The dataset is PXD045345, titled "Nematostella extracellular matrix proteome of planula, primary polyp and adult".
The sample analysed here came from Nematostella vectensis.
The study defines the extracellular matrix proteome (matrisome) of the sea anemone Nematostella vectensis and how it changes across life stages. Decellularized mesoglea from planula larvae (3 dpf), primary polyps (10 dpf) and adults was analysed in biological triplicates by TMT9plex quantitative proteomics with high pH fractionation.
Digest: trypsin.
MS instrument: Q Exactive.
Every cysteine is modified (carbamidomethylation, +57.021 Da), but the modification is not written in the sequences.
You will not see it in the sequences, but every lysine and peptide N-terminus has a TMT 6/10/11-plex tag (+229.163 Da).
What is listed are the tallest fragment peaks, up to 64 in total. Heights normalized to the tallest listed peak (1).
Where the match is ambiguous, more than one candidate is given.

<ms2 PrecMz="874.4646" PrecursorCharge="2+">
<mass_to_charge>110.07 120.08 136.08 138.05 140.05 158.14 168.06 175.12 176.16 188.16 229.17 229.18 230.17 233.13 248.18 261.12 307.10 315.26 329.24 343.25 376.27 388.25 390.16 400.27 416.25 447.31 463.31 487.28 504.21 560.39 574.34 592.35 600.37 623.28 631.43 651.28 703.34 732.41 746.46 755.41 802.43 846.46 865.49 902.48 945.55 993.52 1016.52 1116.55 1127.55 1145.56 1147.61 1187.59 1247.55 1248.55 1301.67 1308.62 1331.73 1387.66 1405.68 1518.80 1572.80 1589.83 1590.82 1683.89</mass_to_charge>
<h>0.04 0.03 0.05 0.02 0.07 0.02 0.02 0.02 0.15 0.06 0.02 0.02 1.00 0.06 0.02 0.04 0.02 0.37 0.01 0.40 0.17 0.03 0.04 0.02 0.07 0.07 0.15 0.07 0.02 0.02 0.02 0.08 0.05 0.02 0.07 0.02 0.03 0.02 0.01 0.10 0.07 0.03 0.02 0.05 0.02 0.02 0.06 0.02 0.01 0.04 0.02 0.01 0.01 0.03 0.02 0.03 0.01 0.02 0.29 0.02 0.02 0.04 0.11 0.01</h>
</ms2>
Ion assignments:
  376.27 y(1) +K
  463.31 y(2) +S
  592.35 y(3) +E
  755.41 y(4) +Y
  902.48 y(5) +F
  1016.52 y(6) +N
  1145.56 y(7) +E
  1308.62 y(8) +Y
  1405.68 y(9) +P
  703.34 y(9)++
  343.25 b(1) +I
  732.41 b(4) +PYE
  846.46 b(5) +N
  993.52 b(6) +F
  574.34 y(3)-H2O
  1127.55 y(7)-H2O
  1387.66 y(9)-H2O
  315.26 a(1)
  233.13 PY-CO internal
  261.12 PY internal
  390.16 PYE internal
  504.21 PYEN internal
  651.28 PYENF internal
  120.08 Imm-F
  136.08 Imm-Y
  230.17 cleaved tag
Assignment: IPYENFYESK
Confidence: 99%
Modified residues: only the fixed ones; Monoisotopic mass: 1746.9234 Da; Share of listed intensity explained: 70%; Bond coverage: 9 of 9; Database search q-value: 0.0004; Source protein: Failed axon connections homolog (NEMVEDRAFT_v1g98829, A7RZI7); Residues: 31-40; Taxon: Nematostella vectensis; Residues whose order the peaks leave open: none